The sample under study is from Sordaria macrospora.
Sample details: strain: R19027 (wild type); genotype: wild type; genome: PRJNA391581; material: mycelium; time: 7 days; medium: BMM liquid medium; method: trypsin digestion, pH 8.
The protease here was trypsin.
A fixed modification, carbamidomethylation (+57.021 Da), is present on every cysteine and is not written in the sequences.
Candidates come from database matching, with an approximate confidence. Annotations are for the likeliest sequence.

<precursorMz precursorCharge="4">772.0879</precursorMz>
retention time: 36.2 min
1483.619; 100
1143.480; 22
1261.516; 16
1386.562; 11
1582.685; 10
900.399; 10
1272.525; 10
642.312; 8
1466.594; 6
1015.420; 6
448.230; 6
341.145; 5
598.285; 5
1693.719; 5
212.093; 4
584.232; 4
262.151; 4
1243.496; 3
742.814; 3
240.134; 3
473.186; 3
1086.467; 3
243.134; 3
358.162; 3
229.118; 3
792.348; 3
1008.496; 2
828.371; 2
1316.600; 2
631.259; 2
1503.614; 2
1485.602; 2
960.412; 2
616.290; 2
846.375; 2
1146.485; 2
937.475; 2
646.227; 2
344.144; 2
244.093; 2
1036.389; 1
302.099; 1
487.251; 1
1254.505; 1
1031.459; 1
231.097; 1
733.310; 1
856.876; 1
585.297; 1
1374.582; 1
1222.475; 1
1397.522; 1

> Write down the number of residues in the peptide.
Number of residues: 28.

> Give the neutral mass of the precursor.
Mass (neutral) 3084.322 Da, computed as (m/z − 1.00728) × 4.

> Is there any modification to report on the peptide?
No.

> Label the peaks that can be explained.
262.151 y2 | 448.230 y3 | 585.297 y4 | 642.312 y5 | 900.399 y7 | 1015.420 y8 | 1086.467 y9 | 1143.480 y10 | 1272.525 y11 | 1386.562 y12 | 1483.619 y13 | 1582.685 y14 | 487.251 b5 | 616.290 b6 | 846.375 b8 | 960.412 b9 | 1031.459 b10 | 1146.485 b11 | 1261.516 b12 | 631.259 b12^2 | 1374.582 b13 | 1254.505 y11-H2O | 1466.594 y13-NH3 | 733.310 y13-H2O^2 | 1693.719 y15-H2O | 240.134 b2-H2O | 598.285 b6-H2O | 828.371 b8-H2O | 1243.496 b12-H2O | 229.118 int DI | 231.097 int ET | 243.134 int IE | 244.093 int EN | 302.099 int ADD | 341.145 int PNE | 344.144 int DDI | 358.162 int DIE | 473.186 int DDIE | 584.232 int PNEGAD

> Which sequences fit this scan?
EKSAAETENADDIEVPNEGADEEGHWSR
How sure: 99%

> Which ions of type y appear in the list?
y2, y3, y4, y5, y7, y8, y9, y10, y11, y12, y13 and y14.